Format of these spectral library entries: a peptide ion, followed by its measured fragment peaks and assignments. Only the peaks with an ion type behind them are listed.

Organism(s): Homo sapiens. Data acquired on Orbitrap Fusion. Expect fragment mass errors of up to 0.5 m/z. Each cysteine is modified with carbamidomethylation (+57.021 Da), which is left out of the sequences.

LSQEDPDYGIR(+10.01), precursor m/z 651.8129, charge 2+
(136.12, 91) imm(Y)
(173.12, 192) a2
(185.17, 156) y1
(201.15, 97) b2
(311.17, 63) b3-H2O
(355.18, 159) y3
(365.91, 119) y6^2
(423.32, 49) y7^2
(518.35, 499) y4
(519.37, 99) y4 isotope
(542.98, 211) y9-H2O^2
(633.36, 71) y5
(730.41, 1000) y6
(731.39, 355) y6 isotope
(845.37, 172) y7
(846.38, 97) y7 isotope
(956.39, 42) y8-H2O
(974.49, 180) y8
(975.47, 134) y8 isotope
(1085.44, 53) y9-NH3
(1086.49, 43) y9-NH3 isotope
(1102.50, 49) y9
(1189.52, 82) y10
(1190.56, 77) y10 isotope
Confidence: high